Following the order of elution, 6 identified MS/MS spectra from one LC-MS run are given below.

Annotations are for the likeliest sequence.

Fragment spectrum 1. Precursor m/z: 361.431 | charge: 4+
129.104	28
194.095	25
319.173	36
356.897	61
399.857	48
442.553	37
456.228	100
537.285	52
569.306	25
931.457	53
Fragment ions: 319.173 y3 +GSR; 456.228 y4 +H; 569.306 y5 +I; 931.457 y8 +TC[+57.0215]T
Proposed sequence: VQFHTC[+57.0215]TIHGSR 0.90
Modified residues: carbamidomethylation on C6
Calculated mass: 1441.6885 Da
Matched intensity: 46%
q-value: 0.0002
Organism: Mus musculus
Observed mass: 1441.695 Da

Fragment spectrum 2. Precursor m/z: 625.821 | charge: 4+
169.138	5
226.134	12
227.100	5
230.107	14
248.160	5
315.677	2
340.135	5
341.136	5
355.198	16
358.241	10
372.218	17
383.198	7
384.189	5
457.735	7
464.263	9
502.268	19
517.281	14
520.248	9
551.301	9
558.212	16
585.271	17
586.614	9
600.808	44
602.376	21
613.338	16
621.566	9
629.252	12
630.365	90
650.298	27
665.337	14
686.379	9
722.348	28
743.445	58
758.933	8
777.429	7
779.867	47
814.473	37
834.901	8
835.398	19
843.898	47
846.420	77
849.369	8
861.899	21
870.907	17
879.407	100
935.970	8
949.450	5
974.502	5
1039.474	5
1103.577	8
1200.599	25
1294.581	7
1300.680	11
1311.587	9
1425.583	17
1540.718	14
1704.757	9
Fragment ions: 248.160 y2 +TK; 650.298 y6; 846.420 y8 +PV; 974.502 y9 +K; 1103.577 y10 +E; 1200.599 y11 +P; 600.808 y11^2; 665.337 y12^2 +E; 722.348 y13^2 +N; 779.867 y14^2 +D; 520.248 y14^3; 843.898 y15^2 +Q; 879.407 y16^2 +A; 586.614 y16^3; 935.970 y17^2 +I; 517.281 b4; 630.365 b5 +L; 743.445 b6 +I; 814.473 b7 +A; 1540.718 y14-H2O; 834.901 y15-H2O^2; 870.907 y16-NH3^2; 613.338 b5-NH3; 621.566 prec-NH3^4; 355.198 int. PEK; 502.268 int. PYQL
Proposed sequence: KPYQLIAQDNEPEKPVADSETK 0.99
Modified residues: none
Calculated mass: 2499.2493 Da
Matched intensity: 71%
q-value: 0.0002
Organism: Mus musculus
Observed mass: 2499.255 Da

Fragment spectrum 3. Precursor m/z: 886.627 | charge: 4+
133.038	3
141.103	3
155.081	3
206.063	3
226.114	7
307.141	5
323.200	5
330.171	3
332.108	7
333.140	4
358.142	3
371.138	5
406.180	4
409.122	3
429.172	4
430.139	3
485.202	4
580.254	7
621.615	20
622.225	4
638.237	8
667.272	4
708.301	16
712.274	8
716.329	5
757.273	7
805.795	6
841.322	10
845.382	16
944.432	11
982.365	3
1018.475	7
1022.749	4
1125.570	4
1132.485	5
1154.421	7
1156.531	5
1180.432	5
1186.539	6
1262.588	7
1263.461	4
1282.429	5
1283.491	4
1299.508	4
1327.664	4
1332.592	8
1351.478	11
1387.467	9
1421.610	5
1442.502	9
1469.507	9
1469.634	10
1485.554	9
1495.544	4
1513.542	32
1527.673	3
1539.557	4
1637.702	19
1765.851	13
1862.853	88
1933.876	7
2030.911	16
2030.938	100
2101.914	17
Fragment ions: 307.141 y2 +C[+57.0215]K; 580.254 y4 +C[+57.0215]I; 845.382 y7 +HGA; 944.432 y8 +V; 1132.485 y10 +GM; 1332.592 y12 +AE; 1469.634 y13 +H; 1637.702 y15 +PA; 1862.853 y18 +PGA; 621.615 y18^3; 1933.876 y19 +A; 2030.938 y20 +P; 332.108 b3 +GNC[+57.0215]; 1154.421 b10; 1442.502 b12 +QC[+57.0215]; 1513.542 b13 +A; 757.273 b13^2; 805.795 b14^2 +P; 841.322 b15^2 +A; 1186.539 y23-H2O^2; 1495.544 b13-H2O; 155.081 int. PG
Proposed sequence: GNC[+57.0215]FC[+57.0215]YGHASQC[+57.0215]APAPGAPAHAEGMVHGAC[+57.0215]IC[+57.0215]K 0.90
Modified residues: carbamidomethylation on C3, carbamidomethylation on C5, carbamidomethylation on C12, carbamidomethylation on C30 and carbamidomethylation on C32
Calculated mass: 3542.4617 Da
Matched intensity: 60%
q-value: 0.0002
Organism: Mus musculus
Observed mass: 3542.479 Da

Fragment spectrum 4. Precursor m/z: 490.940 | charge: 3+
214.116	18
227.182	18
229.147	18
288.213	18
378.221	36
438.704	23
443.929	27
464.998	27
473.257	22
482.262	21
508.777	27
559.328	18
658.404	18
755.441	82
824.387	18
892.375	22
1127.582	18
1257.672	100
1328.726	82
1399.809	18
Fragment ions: 473.257 y8^2; 508.777 y9^2 +A; 1257.672 y11 +IQ; 1328.726 y12 +A; 214.116 b3 +AAA; 1127.582 y10-NH3
Proposed sequence: AAAIQAISLDADRR 0.90
Modified residues: none
Calculated mass: 1469.7950 Da
Matched intensity: 42%
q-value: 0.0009
Organism: Mus musculus
Observed mass: 1469.798 Da

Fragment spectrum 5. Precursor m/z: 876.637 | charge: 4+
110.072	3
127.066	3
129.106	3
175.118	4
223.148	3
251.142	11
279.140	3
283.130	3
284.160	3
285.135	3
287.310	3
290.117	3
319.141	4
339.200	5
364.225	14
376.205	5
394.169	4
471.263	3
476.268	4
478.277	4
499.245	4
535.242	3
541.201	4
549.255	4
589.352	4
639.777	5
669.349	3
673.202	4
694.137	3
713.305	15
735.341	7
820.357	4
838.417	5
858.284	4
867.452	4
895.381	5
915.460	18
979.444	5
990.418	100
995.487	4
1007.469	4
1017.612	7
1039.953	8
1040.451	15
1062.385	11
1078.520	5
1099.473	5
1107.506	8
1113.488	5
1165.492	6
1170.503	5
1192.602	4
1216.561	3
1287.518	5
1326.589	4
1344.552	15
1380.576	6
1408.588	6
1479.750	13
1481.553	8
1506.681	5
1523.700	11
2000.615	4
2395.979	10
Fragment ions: 175.118 y1 +R; 549.255 y4 +C[+57.0215]VD; 1287.518 y10; 1344.552 y11 +G; 990.418 y16^2; 1039.953 y17^2 +V; 1113.488 y18^2 +F; 1170.503 y19^2 +N; 589.352 b5; 979.444 b8 +C[+57.0215]DD; 1107.506 b9 +Q; 639.777 b11^2 +GN; 713.305 b12^2 +F; 1408.588 b12-NH3; 1506.681 b13-H2O; 319.141 int. GNF; 339.200 int. IPQ; 110.072 H immonium; 1040.451 y17^2 M+1
Proposed sequence: IHIPQC[+57.0215]DDQGNFVPLQC[+57.0215]HGSTGFC[+57.0215]WC[+57.0215]VDR 0.90
Modified residues: carbamidomethylation on C6, carbamidomethylation on C17, carbamidomethylation on C24 and carbamidomethylation on C26
Calculated mass: 3502.5064 Da
Matched intensity: 48%
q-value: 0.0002
Observed mass: 3502.519 Da

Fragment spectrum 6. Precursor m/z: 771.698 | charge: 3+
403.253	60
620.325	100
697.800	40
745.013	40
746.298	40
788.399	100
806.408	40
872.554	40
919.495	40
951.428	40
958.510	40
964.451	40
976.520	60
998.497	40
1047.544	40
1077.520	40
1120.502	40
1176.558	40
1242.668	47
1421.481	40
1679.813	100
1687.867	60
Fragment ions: 620.325 y6; 806.408 y7 +W; 919.495 y8 +L; 976.520 y9 +G; 1047.544 y10 +A; 788.399 y7-H2O; 958.510 y9-H2O
Proposed sequence: LELSGC[+57.0215]NDFTEAGLWSSLSAR 0.90
Modified residues: carbamidomethylation on C6
Calculated mass: 2312.0743 Da
Matched intensity: 37%
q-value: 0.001
Organism: Mus musculus
Observed mass: 2312.072 Da

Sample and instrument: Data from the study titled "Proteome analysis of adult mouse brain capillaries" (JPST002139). Origin (species): Mus musculus. The study sets up a method to isolate brain capillaries from a single mouse brain for proteomic analysis of the blood-brain barrier. This deposit holds the adult mouse data: brain capillary fractions and whole brain lysates, later compared with neonatal capillary fractions. Experimental condition: time: adult. Proteins were subjected to digestion with trypsin. The measurements were made on TripleTOF 5600.